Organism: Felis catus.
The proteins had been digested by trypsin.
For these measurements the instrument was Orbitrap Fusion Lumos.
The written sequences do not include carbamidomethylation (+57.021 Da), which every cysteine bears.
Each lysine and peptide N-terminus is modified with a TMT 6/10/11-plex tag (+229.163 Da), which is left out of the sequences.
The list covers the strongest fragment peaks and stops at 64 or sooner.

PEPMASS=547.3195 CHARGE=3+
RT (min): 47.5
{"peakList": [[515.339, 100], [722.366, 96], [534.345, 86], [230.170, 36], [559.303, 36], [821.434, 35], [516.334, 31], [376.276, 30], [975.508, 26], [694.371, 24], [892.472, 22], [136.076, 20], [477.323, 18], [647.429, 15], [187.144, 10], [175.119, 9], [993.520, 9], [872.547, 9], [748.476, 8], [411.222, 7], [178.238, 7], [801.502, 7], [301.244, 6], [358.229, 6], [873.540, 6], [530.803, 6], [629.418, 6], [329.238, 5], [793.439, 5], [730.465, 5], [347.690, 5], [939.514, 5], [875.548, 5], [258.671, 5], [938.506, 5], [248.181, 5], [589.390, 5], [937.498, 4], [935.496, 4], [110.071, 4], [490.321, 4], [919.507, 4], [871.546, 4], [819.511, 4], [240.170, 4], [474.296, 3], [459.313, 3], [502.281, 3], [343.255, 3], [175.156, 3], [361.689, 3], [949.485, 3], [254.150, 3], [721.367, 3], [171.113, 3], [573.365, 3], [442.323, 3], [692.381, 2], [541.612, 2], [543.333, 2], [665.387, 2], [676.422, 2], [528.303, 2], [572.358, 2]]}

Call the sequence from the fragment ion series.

From precursor m/z 547.3195 and charge 3+, the neutral mass comes to 1638.937 Da.

In the y series, reading runs from the C-terminus and begins at water plus a proton (19.018):
y1 376.276: +357.258 = K(+229.16)
y2 477.323: +101.047 = T
y3 534.345: +57.022 = G
y4 647.429: +113.084 = L/I
y5 748.476: +101.047 = T
y6 819.511: +71.035 = A
MH+ minus the last y ion: 820.43 = residues not identified by this step

b series, reading in from the N-terminus, initial value a proton (1.007):
b1 358.229: +357.222 = Q with the terminal +229.16
b3 502.281: +144.052 = maybe G + S; order not shown
b4 559.303: +57.022 = G
b5 722.366: +163.063 = Y
b6 821.434: +99.068 = V
b7 892.472: +71.038 = A
b8 993.520: +101.048 = T

From these steps alone: Q[144.052 Da]GYVATLGTK. Mass does not tell L from I, so L stands for either.

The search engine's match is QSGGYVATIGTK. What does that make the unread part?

SG weighs 144.053, for the gap of 144.052.
Its calculated mass is 1638.935 Da, and the precursor gives 1638.937.

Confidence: 0.99
Matched peaks: b5 (722.366); y3 (534.345); cleaved tag (230.170); b4 (559.303); b6 (821.434); y3-H2O (516.334); y1 (376.276); b8-H2O (975.508); a5 (694.371); b7 (892.472); immonium Y (136.076); y2 (477.323); y4 (647.429); b8 (993.520); y5 (748.476); y6-H2O (801.502); b1 (358.229); y4-H2O (629.418); a6 (793.439); y5-H2O (730.465); y3-H2O^2 (258.671); y6 (819.511); y2-H2O (459.313); b3 (502.281); int(VA) (171.113)